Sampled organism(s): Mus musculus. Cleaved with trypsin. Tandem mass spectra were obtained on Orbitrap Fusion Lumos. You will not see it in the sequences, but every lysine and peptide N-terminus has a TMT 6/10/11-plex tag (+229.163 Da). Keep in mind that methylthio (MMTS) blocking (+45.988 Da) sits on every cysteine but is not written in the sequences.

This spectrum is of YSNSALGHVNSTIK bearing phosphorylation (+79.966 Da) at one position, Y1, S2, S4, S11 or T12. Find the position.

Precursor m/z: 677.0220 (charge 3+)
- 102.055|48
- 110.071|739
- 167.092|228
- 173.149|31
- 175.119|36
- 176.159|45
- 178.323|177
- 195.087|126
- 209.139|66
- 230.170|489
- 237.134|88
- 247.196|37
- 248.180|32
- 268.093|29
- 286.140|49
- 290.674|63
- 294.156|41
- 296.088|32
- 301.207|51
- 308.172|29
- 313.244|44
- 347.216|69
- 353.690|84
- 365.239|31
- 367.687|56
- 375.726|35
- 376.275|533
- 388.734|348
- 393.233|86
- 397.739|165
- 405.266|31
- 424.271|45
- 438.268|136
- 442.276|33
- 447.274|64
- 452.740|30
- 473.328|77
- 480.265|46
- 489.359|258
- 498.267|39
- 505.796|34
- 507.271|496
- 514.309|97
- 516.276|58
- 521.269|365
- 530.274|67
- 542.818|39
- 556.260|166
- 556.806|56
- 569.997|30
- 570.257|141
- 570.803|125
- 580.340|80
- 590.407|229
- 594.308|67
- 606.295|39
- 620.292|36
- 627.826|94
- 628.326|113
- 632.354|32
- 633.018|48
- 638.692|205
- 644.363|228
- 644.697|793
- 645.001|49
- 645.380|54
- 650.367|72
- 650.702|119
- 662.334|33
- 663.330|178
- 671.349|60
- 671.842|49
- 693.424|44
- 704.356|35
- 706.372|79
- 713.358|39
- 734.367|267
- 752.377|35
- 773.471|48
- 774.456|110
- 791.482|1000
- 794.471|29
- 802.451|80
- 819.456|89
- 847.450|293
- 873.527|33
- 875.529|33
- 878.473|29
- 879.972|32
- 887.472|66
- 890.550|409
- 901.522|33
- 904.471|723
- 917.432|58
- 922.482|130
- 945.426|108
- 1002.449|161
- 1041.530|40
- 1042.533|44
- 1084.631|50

The peptide is YSNS[+79.9663]ALGHVNSTIK; the site is S4. The observation of b2 at 480.265 and b3 at 594.308 is consistent with S4 and inconsistent with S2. S4 fits b1 at 393.233, b2 at 480.265 and b3 at 594.308; the alternative, Y1, fails to. Judged by y5 at 791.482, y6 at 890.550 and b7 at 1002.449, the fit is to S4 and not to S11.

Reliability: firm
Peaks accounted for:
376.275 y1
489.359 y2
590.407 y3
791.482 y5
890.550 y6
514.309 y7^2
1084.631 y8
542.818 y8^2
393.233 b1
480.265 b2
594.308 b3
945.426 b6
1002.449 b7
570.257 b8^2
773.471 y5-H2O
774.456 y5-NH3
873.527 y6-NH3
505.796 y7-NH3^2
663.330 b4-H3PO4
734.367 b5-H3PO4
847.450 b6-H3PO4
904.471 b7-H3PO4
1041.530 b8-H3PO4
521.269 b8-H3PO4^2
570.803 b9-H3PO4^2
627.826 b10-H3PO4^2
365.239 a1
917.432 a6
644.363 prec-H3PO4^3
671.349 prec-NH3^3
167.092 internal-GH-CO
195.087 internal-GH
209.139 internal-HV-CO
237.134 internal-HV
294.156 internal-GHV
308.172 internal-LGH
110.071 immonium H
230.170 intact tag
628.326 b10-H3PO4^2 13C
1042.533 b8-H3PO4 13C